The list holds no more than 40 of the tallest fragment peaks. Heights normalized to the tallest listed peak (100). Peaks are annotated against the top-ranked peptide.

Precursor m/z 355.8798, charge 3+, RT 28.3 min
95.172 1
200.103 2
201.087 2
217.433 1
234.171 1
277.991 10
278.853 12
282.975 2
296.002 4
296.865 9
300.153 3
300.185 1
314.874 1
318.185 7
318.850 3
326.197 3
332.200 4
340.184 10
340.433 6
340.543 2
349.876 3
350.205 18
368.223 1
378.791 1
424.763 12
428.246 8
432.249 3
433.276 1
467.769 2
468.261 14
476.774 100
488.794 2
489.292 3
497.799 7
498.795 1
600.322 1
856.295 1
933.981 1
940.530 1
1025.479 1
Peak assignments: 200.103 y2-H2O | 201.087 y2-NH3 | 234.171 b4 2+ | 300.153 y5 2+ | 318.185 y8 3+ | 349.876 precursor-H2O 3+ | 350.205 precursor-NH3 3+ | 424.763 b7 2+ | 428.246 y7 2+ | 468.261 y8-NH3 2+ | 476.774 y8 2+ | 488.794 b8 2+ | 489.292 b8 2+ isotope
Proposed sequence: IPKKLMHQA [99%]
Modifications: none
Formula: C48H84N14O11S
Calculated mass: 1064.6165 Da
Bonds covered: 5 of 8
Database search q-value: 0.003
Order taken from the database: L5-H7

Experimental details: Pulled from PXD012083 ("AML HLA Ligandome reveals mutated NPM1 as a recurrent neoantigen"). Organism of origin: Homo sapiens. Sample details: material: peripheral blood mononuclear cells; clinical group: acute myeloid leukemia; extract: HLA-bound peptides (immunoprecipitation). No protease digestion was performed before the peptides were measured. The peptide ions were fragmented by CID.